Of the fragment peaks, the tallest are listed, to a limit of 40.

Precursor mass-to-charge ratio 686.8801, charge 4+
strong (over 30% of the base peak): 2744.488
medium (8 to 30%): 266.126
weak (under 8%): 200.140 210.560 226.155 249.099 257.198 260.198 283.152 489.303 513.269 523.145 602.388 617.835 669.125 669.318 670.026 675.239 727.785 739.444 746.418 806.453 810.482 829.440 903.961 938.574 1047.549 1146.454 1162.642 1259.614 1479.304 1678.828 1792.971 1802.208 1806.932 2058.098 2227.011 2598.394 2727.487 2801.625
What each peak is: 260.198 is y2, 283.152 is b4^2, 489.303 is y5, 602.388 is y6, 739.444 is y7, 810.482 is y8, 903.961 is b13^2, 938.574 is y9, 1259.614 is b9, 1678.828 is b12, 1806.932 is b13, 2598.394 is b21, 2744.488 is precursor
Assignment: HRRDQKWHDKQYKKAHLGTALK (confidence 90%)
Precursor error: +0.6 ppm; Explained intensity: 67%; Backbone bonds with an ion: 10 of 21; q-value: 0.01; From protein: Small ribosomal subunit protein uS12 (RPS23, P62266); Observed mass: 2743.491 Da

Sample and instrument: Species of origin: Homo sapiens. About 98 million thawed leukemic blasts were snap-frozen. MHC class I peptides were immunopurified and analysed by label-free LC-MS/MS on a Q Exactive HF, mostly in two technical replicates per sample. Recorded for this sample: material: leukemic blasts; clinical group: acute myeloid leukemia; extract: MHC class I peptides. A protease was not used on the sample before the peptides were measured. The mass spectrometer was Q Exactive HF.